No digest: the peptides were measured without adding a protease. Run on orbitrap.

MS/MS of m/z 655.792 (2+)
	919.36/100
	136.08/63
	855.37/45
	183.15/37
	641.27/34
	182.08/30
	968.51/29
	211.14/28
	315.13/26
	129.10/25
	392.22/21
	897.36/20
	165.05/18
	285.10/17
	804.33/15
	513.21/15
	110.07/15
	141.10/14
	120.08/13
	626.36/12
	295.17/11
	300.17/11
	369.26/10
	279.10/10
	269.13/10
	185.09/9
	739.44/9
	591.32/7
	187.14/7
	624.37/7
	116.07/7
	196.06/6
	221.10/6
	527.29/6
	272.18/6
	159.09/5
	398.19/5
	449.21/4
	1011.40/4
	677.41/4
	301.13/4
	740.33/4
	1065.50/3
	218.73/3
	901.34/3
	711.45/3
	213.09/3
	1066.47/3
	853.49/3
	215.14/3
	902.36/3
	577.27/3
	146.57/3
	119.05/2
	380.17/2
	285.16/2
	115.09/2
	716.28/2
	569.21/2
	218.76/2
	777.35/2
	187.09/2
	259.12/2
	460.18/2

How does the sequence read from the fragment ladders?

The precursor at m/z 655.792 with charge 2+ has a neutral mass of 1309.569 Da.

For the y series, read from the C-terminus and start from water plus a proton (19.018):
y1 182.08: +163.06 = Y
y2 295.17: +113.09 = L/I
y3 392.22: +97.05 = P
How far from the last y ion to MH+? 918.36 = unidentified residues

b series, N-terminal end first, starting from the mass of a proton (1.007):
b2 285.10: +284.09 = a gap, perhaps H + M(+15.99)
b3 398.19: +113.09 = L/I
b4 513.21: +115.02 = D
b5 641.27: +128.06 = Q
b6 804.33: +163.06 = Y
b7 919.36: +115.03 = D
The gap from the last b ion to the whole peptide (MH+, less water) is 373.21, which corresponds to unidentified residues

Putting the steps together: <284.09>LDQYDPLY. This is not a full sequence. Any L could be I.

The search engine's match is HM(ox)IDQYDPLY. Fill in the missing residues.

Gap 284.09 -> HM(ox) (284.094)
The whole peptide comes to 1309.565 Da, against 1309.569 measured.

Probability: 99%
Fragment ions: {"110.07": "H immonium", "136.08": "Y immonium", "182.08": "y1", "183.15": "int. PL-28", "185.09": "int. DP-28", "211.14": "int. PL", "213.09": "int. DP", "221.10": "b2-64", "279.10": "int. YD", "285.10": "b2", "295.17": "y2", "392.22": "y3", "398.19": "b3", "460.18": "b7(2+)", "513.21": "b4", "641.27": "b5", "740.33": "b6-64", "804.33": "b6", "855.37": "b7-64", "919.36": "b7", "1065.50": "b9-64"}